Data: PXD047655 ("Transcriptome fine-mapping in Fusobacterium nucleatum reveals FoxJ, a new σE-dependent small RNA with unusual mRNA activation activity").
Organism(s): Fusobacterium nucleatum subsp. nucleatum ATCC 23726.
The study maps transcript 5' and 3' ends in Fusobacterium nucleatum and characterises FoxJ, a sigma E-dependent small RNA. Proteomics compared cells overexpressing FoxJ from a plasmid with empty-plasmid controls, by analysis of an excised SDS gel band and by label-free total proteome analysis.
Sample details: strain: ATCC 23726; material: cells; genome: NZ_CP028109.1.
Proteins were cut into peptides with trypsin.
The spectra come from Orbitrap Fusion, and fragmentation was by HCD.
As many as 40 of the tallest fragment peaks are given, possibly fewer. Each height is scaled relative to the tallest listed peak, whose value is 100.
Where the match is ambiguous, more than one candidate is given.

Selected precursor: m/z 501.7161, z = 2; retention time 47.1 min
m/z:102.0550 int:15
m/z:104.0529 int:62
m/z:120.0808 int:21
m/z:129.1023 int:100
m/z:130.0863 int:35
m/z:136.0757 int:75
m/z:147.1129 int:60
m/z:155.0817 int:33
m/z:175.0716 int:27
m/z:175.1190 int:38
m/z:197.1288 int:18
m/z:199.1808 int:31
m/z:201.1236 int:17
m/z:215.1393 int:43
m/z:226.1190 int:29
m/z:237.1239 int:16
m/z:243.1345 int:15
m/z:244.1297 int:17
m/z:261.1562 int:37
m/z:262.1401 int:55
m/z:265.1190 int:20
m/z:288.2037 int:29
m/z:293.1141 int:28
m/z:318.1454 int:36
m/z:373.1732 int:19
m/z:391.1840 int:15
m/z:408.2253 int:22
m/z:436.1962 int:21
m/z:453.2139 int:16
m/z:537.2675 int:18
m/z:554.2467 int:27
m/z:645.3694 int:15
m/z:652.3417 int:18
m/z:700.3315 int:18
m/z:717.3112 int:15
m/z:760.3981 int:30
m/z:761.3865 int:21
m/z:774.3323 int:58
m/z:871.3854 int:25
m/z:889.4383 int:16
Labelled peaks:
y1+: 147.1129
y2+: 262.1401
y3+: 391.1840
y4+: 554.2467
y5+: 717.3112
y6+: 774.3323
y7+: 871.3854
y7++: 436.1962
y1-H2O+: 129.1023
y1-NH3+: 130.0863
y2-H2O+: 244.1297
y3-H2O+: 373.1732
PGY internal: 318.1454
imm(E): 102.0550
imm(M): 104.0529
imm(Y): 136.0757
Best candidate: MPGYYEDK (confidence 99%)
Mods: none
Chemical formula: C45H63N9O15S
Monoisotopic mass: 1001.4164 Da
Precursor error: +1.2 ppm
Matched intensity: 52%
Bond coverage: 7 of 7
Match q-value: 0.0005
Protein: 1,4-alpha-glucan branching enzyme GlgB (glgB, Q8RF62)
Protein positions: 424-431
Protein's organism: Fusobacterium nucleatum
Residues the ladder does not order: none